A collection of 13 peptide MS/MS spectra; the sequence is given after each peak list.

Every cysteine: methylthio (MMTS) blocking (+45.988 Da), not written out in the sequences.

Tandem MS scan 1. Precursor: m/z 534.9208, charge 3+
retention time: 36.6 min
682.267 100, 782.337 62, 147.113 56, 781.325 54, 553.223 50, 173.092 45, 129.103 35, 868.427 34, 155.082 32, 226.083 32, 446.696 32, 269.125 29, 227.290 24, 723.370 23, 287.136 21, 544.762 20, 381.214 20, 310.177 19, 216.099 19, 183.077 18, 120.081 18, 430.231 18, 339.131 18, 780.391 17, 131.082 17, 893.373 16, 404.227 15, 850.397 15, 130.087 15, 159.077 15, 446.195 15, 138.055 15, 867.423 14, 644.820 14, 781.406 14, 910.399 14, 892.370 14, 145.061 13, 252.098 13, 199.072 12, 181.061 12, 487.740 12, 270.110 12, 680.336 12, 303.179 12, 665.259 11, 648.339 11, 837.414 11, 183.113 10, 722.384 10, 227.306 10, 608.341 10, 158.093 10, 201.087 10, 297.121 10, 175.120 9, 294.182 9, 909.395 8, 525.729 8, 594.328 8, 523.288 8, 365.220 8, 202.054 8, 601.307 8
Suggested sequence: ENASINHDQAGTAFK
Reliability: almost certain
Close rivals: nothing close
Bond coverage: 12 of 14 | Observed mass: 1601.741 Da
Fragment annotation:
147.113 y1+
294.182 y2+
365.220 y3+
183.113 y3++
523.288 y5+
594.328 y6+
722.384 y7+
837.414 y8+
487.740 y9++
544.762 y10++
601.307 y11++
644.820 y12++
680.336 y13++
129.103 y1-H2O+
130.087 y1-NH3+
226.083 b2-H2O+
297.121 b3-H2O+
216.099 a2+
287.136 a3+
120.081 F immonium

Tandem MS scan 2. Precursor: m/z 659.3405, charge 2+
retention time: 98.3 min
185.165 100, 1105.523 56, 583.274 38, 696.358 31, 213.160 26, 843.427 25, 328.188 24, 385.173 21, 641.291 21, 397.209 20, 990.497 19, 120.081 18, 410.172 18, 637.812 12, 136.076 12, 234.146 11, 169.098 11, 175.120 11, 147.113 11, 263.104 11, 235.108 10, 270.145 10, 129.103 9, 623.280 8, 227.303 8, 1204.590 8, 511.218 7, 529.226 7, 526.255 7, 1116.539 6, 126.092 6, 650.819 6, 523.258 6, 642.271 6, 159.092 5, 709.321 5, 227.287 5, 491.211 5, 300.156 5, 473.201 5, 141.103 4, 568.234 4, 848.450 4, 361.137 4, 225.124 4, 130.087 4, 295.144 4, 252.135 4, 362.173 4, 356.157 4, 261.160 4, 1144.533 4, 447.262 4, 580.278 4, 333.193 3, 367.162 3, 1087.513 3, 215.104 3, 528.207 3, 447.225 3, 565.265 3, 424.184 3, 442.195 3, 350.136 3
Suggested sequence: LVDFFLGEYSK
Reliability: almost certain
Close rivals: nothing close
Bond coverage: 10 of 10 | Observed mass: 1316.666 Da
Fragment annotation:
147.113 y1+
234.146 y2+
397.209 y3+
526.255 y4+
583.274 y5+
696.358 y6+
843.427 y7+
990.497 y8+
1105.523 y9+
1204.590 y10+
213.160 b2+
328.188 b3+
129.103 y1-H2O+
130.087 y1-NH3+
565.265 y5-H2O+
1087.513 y9-H2O+
185.165 a2+
215.104 int VD
235.108 int DF-CO
261.160 int FL
263.104 int DF
295.144 int FF
300.156 int LGE
350.136 int GEY
362.173 int VDF
410.172 int DFF
447.225 int FLGE
523.258 int DFFL
120.081 F immonium
136.076 Y immonium

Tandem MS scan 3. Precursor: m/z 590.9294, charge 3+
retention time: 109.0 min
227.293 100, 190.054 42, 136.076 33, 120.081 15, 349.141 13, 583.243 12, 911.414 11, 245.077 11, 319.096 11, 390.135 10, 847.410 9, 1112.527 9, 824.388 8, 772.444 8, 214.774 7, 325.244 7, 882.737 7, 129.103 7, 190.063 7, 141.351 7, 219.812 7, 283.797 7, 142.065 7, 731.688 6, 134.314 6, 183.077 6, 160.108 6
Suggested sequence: [+42.0106]-M[+15.9949]EAIDELSQLSDSM[+15.9949]K
Reliability: highly likely
Close rivals: nothing close
Bond coverage: 6 of 14 | Observed mass: 1769.766 Da
Fragment annotation:
583.243 y5+
824.388 y7+
911.414 y8+
190.054 b1+
319.096 b2+
390.135 b3+
129.103 y1-H2O+

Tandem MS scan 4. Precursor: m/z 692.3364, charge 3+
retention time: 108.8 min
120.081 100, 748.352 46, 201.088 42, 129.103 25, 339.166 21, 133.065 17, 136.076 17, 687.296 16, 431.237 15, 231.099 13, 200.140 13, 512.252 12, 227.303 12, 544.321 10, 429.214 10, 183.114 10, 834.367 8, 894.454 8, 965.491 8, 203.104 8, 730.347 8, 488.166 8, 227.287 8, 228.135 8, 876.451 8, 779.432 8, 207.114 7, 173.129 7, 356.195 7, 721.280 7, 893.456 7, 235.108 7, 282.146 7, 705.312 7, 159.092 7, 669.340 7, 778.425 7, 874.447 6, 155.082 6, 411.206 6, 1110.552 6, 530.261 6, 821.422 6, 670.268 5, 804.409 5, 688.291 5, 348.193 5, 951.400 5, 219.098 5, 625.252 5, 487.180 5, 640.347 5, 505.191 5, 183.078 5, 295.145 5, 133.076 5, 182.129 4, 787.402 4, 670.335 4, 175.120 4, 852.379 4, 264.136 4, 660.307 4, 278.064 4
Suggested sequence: QVQCISFIAYKPPSFTEA
Reliability: almost certain
Close rivals: nothing close
Bond coverage: 9 of 17 | Observed mass: 2073.987 Da
Fragment annotation:
219.098 y2+
748.352 y7+
876.451 y8+
1110.552 y10+
228.135 b2+
356.195 b3+
505.191 b4+
705.312 b6+
852.379 b7+
201.088 y2-H2O+
730.347 y7-H2O+
339.166 b3-NH3+
487.180 b4-H2O+
488.166 b4-NH3+
687.296 b6-H2O+
834.367 b7-H2O+
200.140 a2+
203.104 int TE-CO
207.114 int SF-CO
231.099 int TE
235.108 int SF
264.136 int PPS-H2O
278.064 int QC
282.146 int PPS
348.193 int ISF
429.214 int PPSF
530.261 int PPSFT
120.081 F immonium
136.076 Y immonium

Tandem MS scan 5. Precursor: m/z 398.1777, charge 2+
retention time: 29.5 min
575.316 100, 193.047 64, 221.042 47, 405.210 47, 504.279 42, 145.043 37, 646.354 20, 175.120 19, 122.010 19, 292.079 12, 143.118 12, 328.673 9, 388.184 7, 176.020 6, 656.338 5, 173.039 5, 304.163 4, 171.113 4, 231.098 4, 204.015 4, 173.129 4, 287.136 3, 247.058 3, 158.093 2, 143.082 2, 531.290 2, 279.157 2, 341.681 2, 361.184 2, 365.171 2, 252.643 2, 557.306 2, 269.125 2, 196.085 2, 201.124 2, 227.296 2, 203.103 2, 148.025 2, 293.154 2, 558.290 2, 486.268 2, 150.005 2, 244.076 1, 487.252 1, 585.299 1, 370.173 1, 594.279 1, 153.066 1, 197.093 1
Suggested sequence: CAAVTER
Reliability: almost certain
Close rivals: nothing close
Bond coverage: 6 of 6 | Observed mass: 794.341 Da
Fragment annotation:
175.120 y1+
304.163 y2+
405.210 y3+
504.279 y4+
252.643 y4++
575.316 y5+
646.354 y6+
221.042 b2+
292.079 b3+
158.093 y1-NH3+
287.136 y2-NH3+
388.184 y3-NH3+
486.268 y4-H2O+
487.252 y4-NH3+
557.306 y5-H2O+
558.290 y5-NH3+
279.157 y5-H2O++
122.010 a1+
193.047 a2+
143.082 int AA
143.118 int AV-CO
171.113 int AV
173.129 int VT-CO
201.124 int VT
203.103 int TE-CO
231.098 int TE

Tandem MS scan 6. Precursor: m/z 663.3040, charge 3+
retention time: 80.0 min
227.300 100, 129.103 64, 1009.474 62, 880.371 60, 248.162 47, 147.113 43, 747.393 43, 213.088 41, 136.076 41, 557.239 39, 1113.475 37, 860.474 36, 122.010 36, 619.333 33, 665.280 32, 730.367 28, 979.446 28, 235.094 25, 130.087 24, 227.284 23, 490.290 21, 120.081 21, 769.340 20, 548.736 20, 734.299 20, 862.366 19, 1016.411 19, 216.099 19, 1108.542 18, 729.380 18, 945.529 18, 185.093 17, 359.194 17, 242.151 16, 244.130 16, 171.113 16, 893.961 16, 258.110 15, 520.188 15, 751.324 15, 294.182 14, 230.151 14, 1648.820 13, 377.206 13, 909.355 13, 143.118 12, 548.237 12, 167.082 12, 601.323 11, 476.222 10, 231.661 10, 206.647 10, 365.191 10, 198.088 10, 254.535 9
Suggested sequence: DKYEESQVCLQEIETK
Reliability: almost certain
Close rivals: nothing close
Bond coverage: 11 of 15 | Observed mass: 1986.890 Da
Fragment annotation:
147.113 y1+
248.162 y2+
377.206 y3+
490.290 y4+
619.333 y5+
747.393 y6+
860.474 y7+
1009.474 y8+
1108.542 y9+
244.130 b2+
665.280 b5+
880.371 b7+
979.446 b8+
129.103 y1-H2O+
130.087 y1-NH3+
230.151 y2-H2O+
359.194 y3-H2O+
601.323 y5-H2O+
729.380 y6-H2O+
730.367 y6-NH3+
365.191 y6-H2O++
734.299 b6-H2O+
862.366 b7-H2O+
198.088 int SQ-H2O
216.099 int SQ
242.151 int LQ
258.110 int QE
520.188 int CLQE
136.076 Y immonium

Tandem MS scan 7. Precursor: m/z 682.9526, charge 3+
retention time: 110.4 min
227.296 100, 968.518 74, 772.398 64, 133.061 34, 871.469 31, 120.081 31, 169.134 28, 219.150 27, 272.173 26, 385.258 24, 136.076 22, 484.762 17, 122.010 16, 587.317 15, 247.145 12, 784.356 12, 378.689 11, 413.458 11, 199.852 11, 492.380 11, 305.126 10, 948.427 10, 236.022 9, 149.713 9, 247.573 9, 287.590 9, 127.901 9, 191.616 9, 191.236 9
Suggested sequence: VFCCGQSCLPVGQSDIPR
Reliability: highly likely
Close rivals: nothing close
Bond coverage: 7 of 17 | Observed mass: 2045.836 Da
Fragment annotation:
272.173 y2+
385.258 y3+
587.317 y5+
772.398 y7+
871.469 y8+
968.518 y9+
484.762 y9++
247.145 b2+
219.150 a2+
120.081 F immonium

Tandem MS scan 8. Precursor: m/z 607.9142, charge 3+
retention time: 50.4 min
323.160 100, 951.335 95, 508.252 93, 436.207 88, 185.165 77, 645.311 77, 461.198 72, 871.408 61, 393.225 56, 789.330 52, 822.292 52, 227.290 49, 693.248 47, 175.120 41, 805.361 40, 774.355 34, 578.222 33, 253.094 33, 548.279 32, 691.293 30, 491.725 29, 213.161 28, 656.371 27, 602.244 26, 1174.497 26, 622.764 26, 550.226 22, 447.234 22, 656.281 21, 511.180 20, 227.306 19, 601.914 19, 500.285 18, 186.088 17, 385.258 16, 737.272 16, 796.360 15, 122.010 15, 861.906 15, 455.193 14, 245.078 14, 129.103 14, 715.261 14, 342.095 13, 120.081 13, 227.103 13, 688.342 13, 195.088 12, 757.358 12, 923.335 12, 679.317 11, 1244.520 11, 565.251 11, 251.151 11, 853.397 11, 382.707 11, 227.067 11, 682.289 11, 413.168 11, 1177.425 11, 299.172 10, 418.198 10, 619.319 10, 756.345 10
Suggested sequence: [-17.0265]-QDDVHDEEPEHDAFR
Reliability: almost certain
Close rivals: nothing close
Bond coverage: 12 of 14 | Observed mass: 1820.721 Da
Fragment annotation:
175.120 y1+
393.225 y3+
508.252 y4+
645.311 y5+
323.160 y5++
774.355 y6+
871.408 y7+
436.207 y7++
565.251 y9++
1244.520 y10+
622.764 y10++
691.293 y11++
227.067 b2+
342.095 b3+
578.222 b5+
693.248 b6+
822.292 b7+
951.335 b8+
1177.425 b10+
715.261 b12++
756.345 y6-H2O+
853.397 y7-H2O+
491.725 y8-H2O++
682.289 y11-H2O++
789.330 y13-H2O++
550.226 a5+
923.335 a8+
601.914 prec-H2O+++
602.244 prec-NH3+++
227.103 int EP
245.078 int DE
253.094 int HD
511.180 int HDEE
120.081 F immonium

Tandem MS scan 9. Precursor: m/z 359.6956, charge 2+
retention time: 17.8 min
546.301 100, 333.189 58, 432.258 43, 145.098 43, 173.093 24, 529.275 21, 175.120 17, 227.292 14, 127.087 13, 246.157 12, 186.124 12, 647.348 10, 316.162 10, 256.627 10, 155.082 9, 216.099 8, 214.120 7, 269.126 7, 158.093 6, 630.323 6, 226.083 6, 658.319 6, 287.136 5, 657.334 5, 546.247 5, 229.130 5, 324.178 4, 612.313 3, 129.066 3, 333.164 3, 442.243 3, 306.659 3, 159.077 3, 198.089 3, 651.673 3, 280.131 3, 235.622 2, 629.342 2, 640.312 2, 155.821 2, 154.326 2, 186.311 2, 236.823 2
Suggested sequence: ATNVSAR
Reliability: almost certain
Close rivals: nothing close
Bond coverage: 6 of 6 | Observed mass: 717.377 Da
Fragment annotation:
175.120 y1+
246.157 y2+
333.189 y3+
432.258 y4+
546.301 y5+
647.348 y6+
324.178 y6++
173.093 b2+
287.136 b3+
158.093 y1-NH3+
229.130 y2-NH3+
316.162 y3-NH3+
529.275 y5-NH3+
629.342 y6-H2O+
630.323 y6-NH3+
155.082 b2-H2O+
269.126 b3-H2O+
145.098 a2+
159.077 int SA
186.124 int NV-CO
198.089 int TN-H2O
214.120 int NV
216.099 int TN

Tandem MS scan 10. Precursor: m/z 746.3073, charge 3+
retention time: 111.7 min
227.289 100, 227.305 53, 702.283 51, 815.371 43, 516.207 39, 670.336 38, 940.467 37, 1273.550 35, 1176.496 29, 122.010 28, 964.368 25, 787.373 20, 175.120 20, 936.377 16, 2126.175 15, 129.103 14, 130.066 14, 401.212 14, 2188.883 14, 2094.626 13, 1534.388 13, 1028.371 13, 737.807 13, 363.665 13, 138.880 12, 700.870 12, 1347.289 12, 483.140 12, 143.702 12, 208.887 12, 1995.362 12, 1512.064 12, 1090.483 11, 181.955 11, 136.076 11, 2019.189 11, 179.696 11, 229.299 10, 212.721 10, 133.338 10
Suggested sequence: REDDWICPSCGNVNFSFR
Reliability: highly likely
Close rivals: nothing close
Bond coverage: 8 of 17 | Observed mass: 2235.900 Da
Fragment annotation:
175.120 y1+
670.336 y5+
940.467 y8+
1176.496 y10+
1273.550 y11+
516.207 b4+
702.283 b5+
815.371 b6+
964.368 b7+
787.373 a6+
936.377 a7+

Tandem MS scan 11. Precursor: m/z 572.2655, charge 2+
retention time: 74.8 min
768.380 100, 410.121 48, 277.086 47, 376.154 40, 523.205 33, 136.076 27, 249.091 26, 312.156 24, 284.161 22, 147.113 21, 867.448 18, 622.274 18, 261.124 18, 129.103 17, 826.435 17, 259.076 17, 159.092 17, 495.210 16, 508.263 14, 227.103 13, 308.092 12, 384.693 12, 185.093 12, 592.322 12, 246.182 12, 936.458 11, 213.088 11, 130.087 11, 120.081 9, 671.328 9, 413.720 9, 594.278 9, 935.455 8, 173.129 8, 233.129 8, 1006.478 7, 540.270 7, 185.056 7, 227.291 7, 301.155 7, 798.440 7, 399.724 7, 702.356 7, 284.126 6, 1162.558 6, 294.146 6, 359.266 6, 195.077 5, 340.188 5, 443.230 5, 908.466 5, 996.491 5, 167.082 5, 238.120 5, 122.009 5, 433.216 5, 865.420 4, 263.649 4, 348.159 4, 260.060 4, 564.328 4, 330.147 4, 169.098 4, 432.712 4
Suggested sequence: M[+15.9949]EVPYCIVK
Reliability: almost certain
Close rivals: nothing close
Bond coverage: 8 of 8 | Observed mass: 1142.516 Da
Fragment annotation:
147.113 y1+
246.182 y2+
359.266 y3+
508.263 y4+
671.328 y5+
768.380 y6+
384.693 y6++
867.448 y7+
996.491 y8+
277.086 b2+
376.154 b3+
129.103 y1-H2O+
130.087 y1-NH3+
213.088 b2-CH4SO+
259.076 b2-H2O+
312.156 b3-CH4SO+
249.091 a2+
348.159 a3+
540.270 prec-CH4SO++
233.129 int PY-CO
261.124 int PY
410.121 int PYC
523.205 int PYCI
622.274 int PYCIV
136.076 Y immonium

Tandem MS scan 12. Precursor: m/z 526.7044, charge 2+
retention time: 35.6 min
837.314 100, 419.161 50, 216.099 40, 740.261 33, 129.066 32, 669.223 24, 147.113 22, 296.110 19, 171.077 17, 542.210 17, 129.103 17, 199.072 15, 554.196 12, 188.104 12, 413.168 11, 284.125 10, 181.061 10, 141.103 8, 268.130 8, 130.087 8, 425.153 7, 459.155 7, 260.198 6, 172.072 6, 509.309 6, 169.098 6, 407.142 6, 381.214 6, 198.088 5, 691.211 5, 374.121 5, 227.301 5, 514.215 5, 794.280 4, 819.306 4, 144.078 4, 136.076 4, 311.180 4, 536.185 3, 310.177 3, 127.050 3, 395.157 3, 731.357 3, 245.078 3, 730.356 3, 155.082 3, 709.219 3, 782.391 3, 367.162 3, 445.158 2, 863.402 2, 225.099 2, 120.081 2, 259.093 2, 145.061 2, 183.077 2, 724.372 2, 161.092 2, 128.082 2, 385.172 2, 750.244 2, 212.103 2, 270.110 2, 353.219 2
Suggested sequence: TNPADEECK
Reliability: almost certain
Close rivals: nothing close
Bond coverage: 7 of 8 | Observed mass: 1051.394 Da
Fragment annotation:
147.113 y1+
296.110 y2+
425.153 y3+
554.196 y4+
669.223 y5+
740.261 y6+
837.314 y7+
419.161 y7++
216.099 b2+
129.103 y1-H2O+
130.087 y1-NH3+
407.142 y3-H2O+
536.185 y4-H2O+
819.306 y7-H2O+
198.088 b2-H2O+
199.072 b2-NH3+
367.162 b4-NH3+
188.104 a2+
141.103 int PA-CO
169.098 int PA
212.103 int NP
245.078 int DE
259.093 int EE
284.125 int PAD
374.121 int DEE
413.168 int PADE
445.158 int ADEE
542.210 int PADEE
691.211 int PADEEC

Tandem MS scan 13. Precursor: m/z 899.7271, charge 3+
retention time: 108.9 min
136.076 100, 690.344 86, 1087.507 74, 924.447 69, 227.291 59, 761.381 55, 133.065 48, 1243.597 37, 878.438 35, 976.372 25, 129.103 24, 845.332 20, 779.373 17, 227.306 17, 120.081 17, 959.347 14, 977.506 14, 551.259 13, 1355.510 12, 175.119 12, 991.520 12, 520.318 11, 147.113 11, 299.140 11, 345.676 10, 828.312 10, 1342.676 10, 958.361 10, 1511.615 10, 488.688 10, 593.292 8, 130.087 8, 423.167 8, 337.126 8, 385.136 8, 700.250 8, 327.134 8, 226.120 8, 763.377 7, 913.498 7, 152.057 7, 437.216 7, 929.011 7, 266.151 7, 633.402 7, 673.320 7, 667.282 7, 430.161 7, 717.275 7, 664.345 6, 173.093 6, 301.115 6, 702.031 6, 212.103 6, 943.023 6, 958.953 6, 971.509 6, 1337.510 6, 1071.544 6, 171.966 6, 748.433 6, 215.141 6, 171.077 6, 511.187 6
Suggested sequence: QGDTEDAQMYTDVGVYYAPGCVLR
Reliability: almost certain
Close rivals: nothing close
Bond coverage: 13 of 23 | Protein match: Delta(24)-sterol reductase (DIM, Q39085) | Observed mass: 2696.159 Da
Fragment annotation:
175.119 y1+
593.292 y5+
690.344 y6+
345.676 y6++
761.381 y7+
924.447 y8+
1087.507 y9+
1243.597 y11+
1342.676 y12+
301.115 b3+
717.275 b7+
845.332 b8+
976.372 b9+
1355.510 b12+
1511.615 b14+
673.320 y6-NH3+
385.136 b4-NH3+
700.250 b7-NH3+
828.312 b8-NH3+
958.361 b9-H2O+
959.347 b9-NH3+
1337.510 b12-H2O+
226.120 int APG
299.140 int YY-CO
327.134 int YY
511.187 int MYTD
136.076 Y immonium

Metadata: Sampled organism(s): Arabidopsis thaliana. Conditions of this sample: strain: Col-0; material: seedlings, 7-day-old; extract: streptavidin pull-down of biotinylated proteins, on-bead trypsin digest. Protease for the digest: trypsin. The instrument was Orbitrap Exploris 480, and the fragmentation method was HCD.